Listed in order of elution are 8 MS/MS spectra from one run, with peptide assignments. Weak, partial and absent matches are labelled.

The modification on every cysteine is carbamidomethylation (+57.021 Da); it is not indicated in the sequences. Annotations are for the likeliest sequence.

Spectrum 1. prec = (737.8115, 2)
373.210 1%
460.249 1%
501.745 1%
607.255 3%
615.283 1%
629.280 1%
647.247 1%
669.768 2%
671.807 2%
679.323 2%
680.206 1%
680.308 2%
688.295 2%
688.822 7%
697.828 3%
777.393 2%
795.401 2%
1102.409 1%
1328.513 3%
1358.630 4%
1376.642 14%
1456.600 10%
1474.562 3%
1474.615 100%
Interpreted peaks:
- 373.210: y3 +PEK
- 795.401: y7
- 607.255: y11(2+)
- 680.206: b6
- 1102.409: b10
- 1328.513: b12 +PE
- 777.393: y7-H2O
- 615.283: y12-H3PO4(2+)
- 688.822: p-H3PO4(2+)
- 1474.615: p
Match: FNGGHS(+79.97)PTHSPEK (confidence 0.90)
Calculated mass: 1473.6038 Da
Protein's organism: Homo sapiens

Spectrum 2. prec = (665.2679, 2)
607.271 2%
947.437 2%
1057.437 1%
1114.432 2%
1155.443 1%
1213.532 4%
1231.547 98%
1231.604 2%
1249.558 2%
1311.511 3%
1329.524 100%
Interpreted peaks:
- 947.437: y7
- 1114.432: y8 +S(+79.97)
- 1057.437: b9-H3PO4
- 1329.524: p
Match: SQS(+79.97)WEERGDR (confidence 0.70); or S(+79.97)QSWEERGDR (confidence 0.20)
Protein's organism: Homo sapiens

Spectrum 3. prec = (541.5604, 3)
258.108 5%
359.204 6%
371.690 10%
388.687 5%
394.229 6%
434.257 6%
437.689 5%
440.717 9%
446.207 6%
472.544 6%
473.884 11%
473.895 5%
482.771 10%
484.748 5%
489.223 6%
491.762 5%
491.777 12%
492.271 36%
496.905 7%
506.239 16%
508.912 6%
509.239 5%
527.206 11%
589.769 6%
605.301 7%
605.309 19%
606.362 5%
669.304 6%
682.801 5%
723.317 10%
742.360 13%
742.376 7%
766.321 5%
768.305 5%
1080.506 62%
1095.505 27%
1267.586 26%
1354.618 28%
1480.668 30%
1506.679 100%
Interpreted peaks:
- 506.239: y4
- 605.309: y5 +V
- 742.360: y6 +H
- 371.690: y6(2+)
- 1095.505: y9 +DTH
- 1267.586: y11 +AT
- 1354.618: y12 +S
- 589.769: y10-H2O(2+)
- 669.304: y12-NH3(2+)
- 258.108: b3-H3PO4
Match: S(+79.97)TSATDTHHVEMAR (confidence 0.50); or STS(+79.97)ATDTHHVEMAR (confidence 0.20); or ST(+79.97)SATDTHHVEMAR (confidence 0.10); or STSAT(+79.97)DTHHVEMAR (confidence 0.05)
Protein's organism: Homo sapiens

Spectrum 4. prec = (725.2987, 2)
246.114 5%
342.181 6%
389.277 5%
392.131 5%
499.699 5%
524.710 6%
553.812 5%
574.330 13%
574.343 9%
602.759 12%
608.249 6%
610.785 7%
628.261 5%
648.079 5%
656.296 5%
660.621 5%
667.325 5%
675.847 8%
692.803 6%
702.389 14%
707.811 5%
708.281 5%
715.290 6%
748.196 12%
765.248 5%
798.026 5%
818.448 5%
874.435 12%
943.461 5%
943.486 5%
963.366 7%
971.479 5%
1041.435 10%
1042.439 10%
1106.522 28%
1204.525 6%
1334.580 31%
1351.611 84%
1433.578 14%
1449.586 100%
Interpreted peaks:
- 574.330: y5
- 702.389: y6 +Q
- 874.435: y8 +GD
- 1041.435: y9 +S(+79.97)
- 748.196: b6
- 943.461: y9-H3PO4
- 1106.522: y10-H3PO4
- 610.785: y11-H3PO4(2+)
- 392.131: b3-NH3
- 963.366: b9-H3PO4
- 1449.586: p
- 1042.439: y9 13C
Match: MNYS(+79.97)GDQGQTIR (confidence 0.99)
Calculated mass: 1448.5755 Da
Protein's organism: Homo sapiens

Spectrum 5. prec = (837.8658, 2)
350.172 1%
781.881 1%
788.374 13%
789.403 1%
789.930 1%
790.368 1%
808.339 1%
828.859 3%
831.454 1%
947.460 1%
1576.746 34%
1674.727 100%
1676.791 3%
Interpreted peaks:
- 350.172: b7-H3PO4(2+)
- 828.859: p-H2O(2+)
- 1674.727: p
Match: RASSDLS(+79.97)IASSEEDK (confidence 0.15); or RASS(+79.97)DLSIASSEEDK (confidence 0.15); or RAS(+79.97)SDLSIASSEEDK (confidence 0.10); or RASSDLSIASS(+79.97)EEDK (confidence 0.10)

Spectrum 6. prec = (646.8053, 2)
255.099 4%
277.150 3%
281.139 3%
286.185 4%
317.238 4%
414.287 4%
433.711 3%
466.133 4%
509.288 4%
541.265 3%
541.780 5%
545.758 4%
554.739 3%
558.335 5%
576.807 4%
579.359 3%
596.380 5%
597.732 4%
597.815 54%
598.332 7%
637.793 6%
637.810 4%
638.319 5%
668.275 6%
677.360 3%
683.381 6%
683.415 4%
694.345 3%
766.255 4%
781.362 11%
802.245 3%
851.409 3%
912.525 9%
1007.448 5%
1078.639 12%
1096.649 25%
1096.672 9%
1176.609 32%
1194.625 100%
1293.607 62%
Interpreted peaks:
- 766.255: y6
- 1007.448: y8 +KL
- 554.739: y9(2+) +T
- 694.345: b6
- 668.275: y6-H3PO4
- 781.362: y7-H3PO4
- 541.265: y10-H3PO4(2+)
- 596.380: b6-H3PO4
- 683.415: b7-H3PO4
- 597.815: p-H3PO4(2+)
- 637.793: p-H2O(2+)
Match: LATKLS(+79.97)SS(+79.97)LGR (confidence 0.80); or LATKLS(+79.97)S(+79.97)SLGR (confidence 0.15); or LATKLSS(+79.97)S(+79.97)LGR (confidence 0.05)
Protein's organism: Homo sapiens

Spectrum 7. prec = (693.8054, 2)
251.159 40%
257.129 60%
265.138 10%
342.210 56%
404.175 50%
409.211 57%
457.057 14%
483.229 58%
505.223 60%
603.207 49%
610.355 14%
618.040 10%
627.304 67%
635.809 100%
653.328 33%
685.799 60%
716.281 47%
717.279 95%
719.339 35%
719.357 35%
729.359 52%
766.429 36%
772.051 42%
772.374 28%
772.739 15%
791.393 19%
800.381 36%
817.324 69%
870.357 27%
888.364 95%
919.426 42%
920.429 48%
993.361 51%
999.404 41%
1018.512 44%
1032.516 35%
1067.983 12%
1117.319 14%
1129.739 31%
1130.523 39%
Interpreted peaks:
- 603.207: y4
- 716.281: y5 +L
- 817.324: y6 +T
- 888.364: y7 +A
- 257.129: b3 +AGQ
- 404.175: y3-H3PO4
- 505.223: y4-H3PO4
- 719.357: y6-H3PO4
- 870.357: y7-H2O
- 919.426: y8-H3PO4
- 999.404: y8-H2O
- 1032.516: y9-H3PO4
- 653.328: b7-H2O
- 920.429: y8-H3PO4 13C
Match: AGQLEATLTS(+79.97)CR (confidence 0.90); or AGQLEATLT(+79.97)SCR (confidence 0.05)
Calculated mass: 1385.6010 Da
Protein's organism: Homo sapiens

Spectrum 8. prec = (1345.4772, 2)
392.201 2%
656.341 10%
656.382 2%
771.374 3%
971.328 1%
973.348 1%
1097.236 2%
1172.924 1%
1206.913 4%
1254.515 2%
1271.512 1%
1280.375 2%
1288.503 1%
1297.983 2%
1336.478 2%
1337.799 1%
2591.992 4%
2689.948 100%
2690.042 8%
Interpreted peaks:
- 656.341: y6
- 771.374: y7 +D
- 1271.512: y11
- 1206.913: y22(2+)
- 1336.478: p-H2O(2+)
- 2689.948: p
Match: NYAGEEEEEGS(+79.97)GSS(+79.97)EGFDPPATDR (confidence 0.20); or NYAGEEEEEGSGS(+79.97)S(+79.97)EGFDPPATDR (confidence 0.15); or NY(+79.97)AGEEEEEGSGSS(+79.97)EGFDPPATDR (confidence 0.15)

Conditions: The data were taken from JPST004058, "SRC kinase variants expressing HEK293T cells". organism=Homo sapiens. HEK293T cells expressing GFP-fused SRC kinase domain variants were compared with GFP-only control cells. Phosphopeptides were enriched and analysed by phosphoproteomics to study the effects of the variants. Sample details: strain: HEK293T; material: cell lysate; extract: TiO2 phosphopeptide enrichment. enzyme=trypsin.